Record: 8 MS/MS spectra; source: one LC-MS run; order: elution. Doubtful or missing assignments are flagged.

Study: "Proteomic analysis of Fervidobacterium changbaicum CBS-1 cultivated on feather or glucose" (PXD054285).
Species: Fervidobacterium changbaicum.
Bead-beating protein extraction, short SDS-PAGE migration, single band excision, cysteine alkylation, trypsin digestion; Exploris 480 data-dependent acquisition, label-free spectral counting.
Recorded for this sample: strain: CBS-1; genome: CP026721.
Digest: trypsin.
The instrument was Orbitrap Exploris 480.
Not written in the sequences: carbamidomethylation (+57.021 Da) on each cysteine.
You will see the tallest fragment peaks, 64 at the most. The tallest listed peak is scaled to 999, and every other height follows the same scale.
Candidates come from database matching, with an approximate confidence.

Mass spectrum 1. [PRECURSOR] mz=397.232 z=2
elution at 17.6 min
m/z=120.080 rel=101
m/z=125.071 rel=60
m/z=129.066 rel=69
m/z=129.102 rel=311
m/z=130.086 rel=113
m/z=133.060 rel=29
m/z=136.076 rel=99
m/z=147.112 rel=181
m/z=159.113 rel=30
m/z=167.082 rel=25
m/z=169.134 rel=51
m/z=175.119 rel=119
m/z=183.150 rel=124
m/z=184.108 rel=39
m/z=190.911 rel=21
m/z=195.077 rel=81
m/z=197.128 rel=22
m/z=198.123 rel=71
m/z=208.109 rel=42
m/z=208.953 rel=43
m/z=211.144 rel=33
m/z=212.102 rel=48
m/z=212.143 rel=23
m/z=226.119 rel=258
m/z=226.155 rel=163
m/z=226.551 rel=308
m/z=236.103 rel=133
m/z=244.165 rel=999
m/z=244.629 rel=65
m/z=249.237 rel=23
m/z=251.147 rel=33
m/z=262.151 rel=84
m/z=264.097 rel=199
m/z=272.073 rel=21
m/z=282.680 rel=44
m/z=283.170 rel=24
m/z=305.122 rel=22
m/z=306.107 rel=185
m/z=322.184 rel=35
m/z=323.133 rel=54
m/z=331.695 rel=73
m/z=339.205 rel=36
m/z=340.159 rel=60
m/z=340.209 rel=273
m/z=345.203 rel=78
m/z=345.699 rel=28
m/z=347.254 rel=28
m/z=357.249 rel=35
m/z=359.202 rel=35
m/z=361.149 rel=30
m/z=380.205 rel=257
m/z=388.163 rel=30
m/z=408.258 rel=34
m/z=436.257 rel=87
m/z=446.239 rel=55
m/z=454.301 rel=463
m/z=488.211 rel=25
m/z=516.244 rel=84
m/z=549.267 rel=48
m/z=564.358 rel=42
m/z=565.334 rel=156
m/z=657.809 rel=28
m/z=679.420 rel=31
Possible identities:
* NPQPIPK: 99%
Calculated monoisotopic mass: 792.4494 Da
Intensity explained: 58%
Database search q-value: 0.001
Observed mass: 792.449 Da
Explained peaks: y1-H2O at 129.102, y1-NH3 at 130.086, y1 at 147.112, internal-PI-CO at 183.150, a2 at 184.108, b2-NH3 at 195.077, internal-PQ-CO at 198.123, internal-PI at 211.144, b2 at 212.102, internal-PQ at 226.119, y2-H2O at 226.155, y2 at 244.165, y5-NH3(2+) at 283.170, b3-NH3 at 323.133, y6-NH3(2+) at 331.695, internal-QPI at 339.205, b3 at 340.159, y6(2+) at 340.209, y3 at 357.249, internal-PQPI at 436.257, y4 at 454.301, y5-NH3 at 565.334, y6 at 679.420

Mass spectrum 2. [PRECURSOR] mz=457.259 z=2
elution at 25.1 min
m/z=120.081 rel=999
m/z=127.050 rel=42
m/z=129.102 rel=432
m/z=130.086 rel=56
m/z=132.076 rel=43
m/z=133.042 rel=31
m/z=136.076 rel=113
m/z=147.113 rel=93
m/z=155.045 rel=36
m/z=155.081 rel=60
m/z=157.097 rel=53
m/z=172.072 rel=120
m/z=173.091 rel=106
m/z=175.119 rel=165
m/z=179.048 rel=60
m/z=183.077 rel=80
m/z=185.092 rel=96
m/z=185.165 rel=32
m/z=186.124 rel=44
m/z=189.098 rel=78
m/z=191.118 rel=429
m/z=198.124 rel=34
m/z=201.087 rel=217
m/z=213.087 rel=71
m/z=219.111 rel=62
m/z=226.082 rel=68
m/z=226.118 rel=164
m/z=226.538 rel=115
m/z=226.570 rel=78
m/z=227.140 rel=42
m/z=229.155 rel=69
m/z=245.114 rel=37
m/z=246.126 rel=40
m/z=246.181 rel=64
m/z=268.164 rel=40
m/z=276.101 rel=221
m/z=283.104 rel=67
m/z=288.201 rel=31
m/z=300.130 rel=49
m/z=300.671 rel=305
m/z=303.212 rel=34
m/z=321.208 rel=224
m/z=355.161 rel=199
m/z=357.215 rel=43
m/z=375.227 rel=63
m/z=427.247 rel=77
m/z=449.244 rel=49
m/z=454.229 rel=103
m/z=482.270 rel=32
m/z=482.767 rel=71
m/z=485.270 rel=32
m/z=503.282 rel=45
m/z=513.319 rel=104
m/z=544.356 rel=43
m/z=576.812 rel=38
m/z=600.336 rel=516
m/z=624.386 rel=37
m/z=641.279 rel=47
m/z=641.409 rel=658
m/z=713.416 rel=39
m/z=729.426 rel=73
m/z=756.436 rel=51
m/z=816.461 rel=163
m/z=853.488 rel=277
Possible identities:
* PSNEVVIR: 90%
Calculated monoisotopic mass: 912.5029 Da
Intensity explained: 7%
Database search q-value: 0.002
Observed mass: 912.503 Da
Explained peaks: a2 at 157.097, y1 at 175.119, b2 at 185.092, y2 at 288.201, y6 at 729.426, y7 at 816.461
Likely co-fragmented peptide: AFGNQPDPQLRK, 3+, precursor 457.58. Ions: y1 at 147.113, b2 at 219.111, y2 at 303.212, y4 at 544.356, y5 at 641.409, y6 at 756.436, y7 at 853.488

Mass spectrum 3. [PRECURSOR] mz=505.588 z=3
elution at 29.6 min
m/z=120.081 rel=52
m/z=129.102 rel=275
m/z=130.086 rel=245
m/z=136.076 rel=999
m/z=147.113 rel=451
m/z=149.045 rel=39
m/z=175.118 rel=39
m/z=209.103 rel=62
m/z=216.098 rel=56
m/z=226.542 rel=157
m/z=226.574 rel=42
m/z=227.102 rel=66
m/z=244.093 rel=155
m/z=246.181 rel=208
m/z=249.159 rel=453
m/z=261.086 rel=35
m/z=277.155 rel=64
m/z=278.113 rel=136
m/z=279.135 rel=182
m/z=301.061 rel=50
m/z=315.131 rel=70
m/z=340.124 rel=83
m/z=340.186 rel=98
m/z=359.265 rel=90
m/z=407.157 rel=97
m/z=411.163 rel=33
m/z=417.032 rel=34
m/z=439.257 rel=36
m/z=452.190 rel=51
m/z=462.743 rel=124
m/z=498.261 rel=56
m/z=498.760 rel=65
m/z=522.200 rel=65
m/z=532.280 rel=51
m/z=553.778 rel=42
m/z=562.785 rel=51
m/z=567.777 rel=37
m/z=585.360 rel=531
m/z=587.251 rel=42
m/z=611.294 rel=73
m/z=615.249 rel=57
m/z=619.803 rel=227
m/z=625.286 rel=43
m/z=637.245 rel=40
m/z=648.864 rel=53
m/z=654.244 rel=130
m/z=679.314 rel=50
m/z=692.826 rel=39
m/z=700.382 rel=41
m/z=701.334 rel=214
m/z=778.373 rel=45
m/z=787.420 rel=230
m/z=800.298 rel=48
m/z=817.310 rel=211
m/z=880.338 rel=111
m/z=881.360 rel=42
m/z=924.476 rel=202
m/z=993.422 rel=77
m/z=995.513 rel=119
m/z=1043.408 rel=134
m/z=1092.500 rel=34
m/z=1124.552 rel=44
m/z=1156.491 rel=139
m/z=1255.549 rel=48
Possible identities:
* IYNEAHSDPELVK: 99%
Calculated monoisotopic mass: 1513.7413 Da
Intensity explained: 75%
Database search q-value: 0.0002
Observed mass: 1513.742 Da
Explained peaks: y1-H2O at 129.102, y1-NH3 at 130.086, Y immonium at 136.076, y1 at 147.113, internal-AH at 209.103, internal-NE-CO at 216.098, internal-PE at 227.102, internal-NE at 244.093, y2 at 246.181, a2 at 249.159, b2 at 277.155, internal-YN at 278.113, internal-NEA at 315.131, internal-HSD at 340.124, internal-PEL at 340.186, y3 at 359.265, internal-YNE at 407.157, internal-AHSD at 411.163, internal-PELV at 439.257, internal-NEAH at 452.190, y8(2+) at 462.743, y9(2+) at 498.261, y9(2+) M+1 at 498.760, y10-H2O(2+) at 553.778, y10(2+) at 562.785, y5 at 585.360, y11-NH3(2+) at 611.294, y11(2+) at 619.803, y12-NH3(2+) at 692.826, y6 at 700.382, y12(2+) at 701.334, y7 at 787.420, y8 at 924.476, y9 at 995.513, y10 at 1124.552, b10 at 1156.491

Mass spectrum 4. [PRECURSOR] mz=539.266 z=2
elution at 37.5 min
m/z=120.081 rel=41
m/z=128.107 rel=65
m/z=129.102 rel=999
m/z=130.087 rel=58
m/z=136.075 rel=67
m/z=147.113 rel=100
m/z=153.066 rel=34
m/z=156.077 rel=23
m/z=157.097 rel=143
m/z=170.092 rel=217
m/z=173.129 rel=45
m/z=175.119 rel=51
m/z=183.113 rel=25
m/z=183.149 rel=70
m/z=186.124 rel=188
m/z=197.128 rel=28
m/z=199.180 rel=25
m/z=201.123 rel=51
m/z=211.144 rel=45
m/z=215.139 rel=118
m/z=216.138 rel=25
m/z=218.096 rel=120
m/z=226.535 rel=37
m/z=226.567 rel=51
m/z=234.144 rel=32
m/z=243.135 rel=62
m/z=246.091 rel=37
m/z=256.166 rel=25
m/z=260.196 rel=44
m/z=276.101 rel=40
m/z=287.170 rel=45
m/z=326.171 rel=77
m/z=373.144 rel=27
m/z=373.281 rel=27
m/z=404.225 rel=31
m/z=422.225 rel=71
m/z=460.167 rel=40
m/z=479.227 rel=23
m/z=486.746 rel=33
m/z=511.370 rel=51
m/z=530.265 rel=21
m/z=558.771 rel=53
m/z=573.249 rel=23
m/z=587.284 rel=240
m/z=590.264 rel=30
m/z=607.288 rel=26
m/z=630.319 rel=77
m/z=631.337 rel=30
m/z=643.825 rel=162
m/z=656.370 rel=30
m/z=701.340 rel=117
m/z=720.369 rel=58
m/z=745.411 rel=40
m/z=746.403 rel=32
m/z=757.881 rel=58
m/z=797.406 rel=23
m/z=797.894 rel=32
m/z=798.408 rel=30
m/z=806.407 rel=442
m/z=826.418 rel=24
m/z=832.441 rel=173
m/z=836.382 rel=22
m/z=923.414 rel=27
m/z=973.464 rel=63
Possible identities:
* NMSNEELLK: 90%
Calculated monoisotopic mass: 1076.5172 Da
Intensity explained: 32%
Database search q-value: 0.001
Observed mass: 1076.517 Da
Explained peaks: y1-H2O at 129.102, y1-NH3 at 130.087, y1 at 147.113, a2 at 218.096, b2 at 246.091, y2 at 260.196, y3 at 373.281, precursor-H2O(2+) at 530.265, y6 at 745.411, y7 at 832.441

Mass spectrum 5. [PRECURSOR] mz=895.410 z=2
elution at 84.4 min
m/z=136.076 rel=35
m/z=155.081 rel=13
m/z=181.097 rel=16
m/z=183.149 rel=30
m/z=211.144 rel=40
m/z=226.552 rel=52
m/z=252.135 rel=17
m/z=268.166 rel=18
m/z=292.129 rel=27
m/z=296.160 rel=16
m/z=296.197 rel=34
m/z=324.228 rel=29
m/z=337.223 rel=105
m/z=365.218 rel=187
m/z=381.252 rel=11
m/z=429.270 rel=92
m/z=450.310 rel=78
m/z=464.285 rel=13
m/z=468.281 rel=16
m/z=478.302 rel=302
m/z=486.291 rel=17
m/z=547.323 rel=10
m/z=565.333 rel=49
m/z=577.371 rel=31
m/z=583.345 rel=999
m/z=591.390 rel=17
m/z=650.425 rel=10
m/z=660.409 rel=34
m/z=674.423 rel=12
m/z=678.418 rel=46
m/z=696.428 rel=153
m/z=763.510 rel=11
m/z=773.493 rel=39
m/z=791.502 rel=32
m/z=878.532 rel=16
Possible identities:
* YQFLDMDTEQVLCK: 60%
Observed mass: 1788.805 Da
Explained peaks: Y immonium at 136.076, b2 at 292.129

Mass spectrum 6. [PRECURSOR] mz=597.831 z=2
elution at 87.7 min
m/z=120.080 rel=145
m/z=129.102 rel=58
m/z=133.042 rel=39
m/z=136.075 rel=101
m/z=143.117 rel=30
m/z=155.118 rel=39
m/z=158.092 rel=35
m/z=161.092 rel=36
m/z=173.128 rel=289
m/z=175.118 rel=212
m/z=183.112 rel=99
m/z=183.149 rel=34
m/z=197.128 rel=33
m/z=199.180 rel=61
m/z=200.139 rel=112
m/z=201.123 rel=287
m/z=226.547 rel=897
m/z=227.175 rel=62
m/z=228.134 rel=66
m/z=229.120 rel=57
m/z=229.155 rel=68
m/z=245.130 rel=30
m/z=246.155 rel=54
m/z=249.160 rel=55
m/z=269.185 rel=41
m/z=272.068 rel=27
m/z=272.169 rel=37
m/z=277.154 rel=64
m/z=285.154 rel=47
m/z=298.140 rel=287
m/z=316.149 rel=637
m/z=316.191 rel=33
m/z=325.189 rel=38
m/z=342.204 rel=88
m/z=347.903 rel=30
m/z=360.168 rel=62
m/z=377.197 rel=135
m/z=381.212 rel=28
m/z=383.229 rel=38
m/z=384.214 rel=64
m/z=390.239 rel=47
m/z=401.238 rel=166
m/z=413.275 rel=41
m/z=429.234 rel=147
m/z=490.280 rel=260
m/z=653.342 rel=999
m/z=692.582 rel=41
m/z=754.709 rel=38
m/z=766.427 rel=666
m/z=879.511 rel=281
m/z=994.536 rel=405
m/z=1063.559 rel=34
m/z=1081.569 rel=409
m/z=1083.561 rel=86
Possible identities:
* LSDLLYIMAR: 99%
Calculated monoisotopic mass: 1193.6478 Da
Intensity explained: 74%
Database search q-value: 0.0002
Observed mass: 1193.647 Da
Explained peaks: Y immonium at 136.075, y1-NH3 at 158.092, a2 at 173.128, y1 at 175.118, b2-H2O at 183.112, internal-LL-CO at 199.180, b2 at 201.123, internal-LL at 227.175, internal-DL at 229.120, internal-IM at 245.130, y2 at 246.155, internal-LY-CO at 249.160, internal-LY at 277.154, b3-H2O at 298.140, b3 at 316.149, internal-DLL at 342.204, y3-NH3 at 360.168, y3 at 377.197, internal-LLY at 390.239, a4 at 401.238, b4 at 429.234, y4 at 490.280, y5 at 653.342, y6 at 766.427, y7 at 879.511, y8 at 994.536, y9-H2O at 1063.559, y9 at 1081.569

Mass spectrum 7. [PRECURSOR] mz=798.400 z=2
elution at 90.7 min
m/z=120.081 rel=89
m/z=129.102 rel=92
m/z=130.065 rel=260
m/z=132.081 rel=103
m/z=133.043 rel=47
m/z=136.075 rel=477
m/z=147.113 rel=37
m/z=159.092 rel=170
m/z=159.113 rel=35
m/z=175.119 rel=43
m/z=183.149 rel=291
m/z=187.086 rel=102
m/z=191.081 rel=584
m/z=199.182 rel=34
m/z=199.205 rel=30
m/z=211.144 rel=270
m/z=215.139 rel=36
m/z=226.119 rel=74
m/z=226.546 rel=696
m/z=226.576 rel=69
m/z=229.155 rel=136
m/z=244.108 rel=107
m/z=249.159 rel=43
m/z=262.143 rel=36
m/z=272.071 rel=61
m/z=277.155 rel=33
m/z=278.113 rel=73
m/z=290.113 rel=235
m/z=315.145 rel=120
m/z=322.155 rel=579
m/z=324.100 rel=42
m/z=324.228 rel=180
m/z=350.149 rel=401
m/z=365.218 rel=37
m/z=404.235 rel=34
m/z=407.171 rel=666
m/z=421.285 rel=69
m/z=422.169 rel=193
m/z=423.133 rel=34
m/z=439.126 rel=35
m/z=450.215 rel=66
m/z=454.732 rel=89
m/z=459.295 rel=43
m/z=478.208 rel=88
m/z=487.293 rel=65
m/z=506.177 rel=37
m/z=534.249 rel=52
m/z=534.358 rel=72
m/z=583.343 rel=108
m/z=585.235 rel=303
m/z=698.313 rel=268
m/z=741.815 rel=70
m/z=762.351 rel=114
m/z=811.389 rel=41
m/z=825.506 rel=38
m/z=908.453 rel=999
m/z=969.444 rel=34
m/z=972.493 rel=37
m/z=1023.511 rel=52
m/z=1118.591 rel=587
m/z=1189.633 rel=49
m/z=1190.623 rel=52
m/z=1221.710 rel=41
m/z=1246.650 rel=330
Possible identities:
* YWGAPIPIIYCDK: 99%
Calculated monoisotopic mass: 1594.7854 Da
Intensity explained: 67%
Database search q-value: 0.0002
Observed mass: 1594.785 Da
Explained peaks: y1-H2O at 129.102, C(cam) immonium at 133.043, Y immonium at 136.075, y1 at 147.113, W immonium at 159.092, internal-PI-CO at 183.149, internal-PI at 211.144, internal-GAP at 226.119, internal-WG at 244.108, internal-IY-CO at 249.159, y2 at 262.143, internal-IY at 277.155, internal-WGA at 315.145, a2 at 322.155, internal-YC at 324.100, internal-IPI at 324.228, b2 at 350.149, b3 at 407.171, y3 at 422.169, internal-YCD at 439.126, a4 at 450.215, y7(2+) at 454.732, b4 at 478.208, internal-PIIY at 487.293, y4 at 585.235, y5 at 698.313, internal-PIIYCD at 762.351, y6 at 811.389, y7 at 908.453, y9 at 1118.591, y10 at 1189.633, y11 at 1246.650

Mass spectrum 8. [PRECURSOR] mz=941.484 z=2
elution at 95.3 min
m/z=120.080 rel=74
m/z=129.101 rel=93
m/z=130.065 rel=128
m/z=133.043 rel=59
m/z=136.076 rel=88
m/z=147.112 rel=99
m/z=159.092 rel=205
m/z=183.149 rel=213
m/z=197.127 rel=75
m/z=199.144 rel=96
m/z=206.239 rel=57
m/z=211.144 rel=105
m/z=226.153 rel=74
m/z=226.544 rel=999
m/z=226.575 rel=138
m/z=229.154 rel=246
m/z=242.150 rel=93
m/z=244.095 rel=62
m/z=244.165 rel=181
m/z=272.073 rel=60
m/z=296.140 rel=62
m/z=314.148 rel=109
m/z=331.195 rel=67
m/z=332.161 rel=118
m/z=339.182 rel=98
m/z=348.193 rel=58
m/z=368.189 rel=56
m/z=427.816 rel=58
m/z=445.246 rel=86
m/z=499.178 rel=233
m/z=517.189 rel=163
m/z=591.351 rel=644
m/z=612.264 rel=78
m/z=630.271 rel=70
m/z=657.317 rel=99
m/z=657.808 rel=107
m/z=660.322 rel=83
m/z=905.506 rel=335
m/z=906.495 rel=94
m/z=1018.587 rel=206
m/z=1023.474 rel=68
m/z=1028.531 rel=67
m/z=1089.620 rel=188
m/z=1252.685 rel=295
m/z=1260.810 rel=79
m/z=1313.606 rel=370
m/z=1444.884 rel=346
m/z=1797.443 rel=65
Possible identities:
* DGTDGAIYAIGSAVPYALK: 90%
Calculated monoisotopic mass: 1880.9520 Da
Intensity explained: 38%
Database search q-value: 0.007
Observed mass: 1880.953 Da
Explained peaks: y1-H2O at 129.101, Y immonium at 136.076, y1 at 147.112, internal-GAI at 242.150, internal-PYA at 332.161, internal-AIY at 348.193, internal-PYAL at 445.246, b6-H2O at 499.178, b6 at 517.189, y5 at 591.351, b7-H2O at 612.264, b7 at 630.271, y9 at 905.506, y10 at 1018.587, y11 at 1089.620, y12 at 1252.685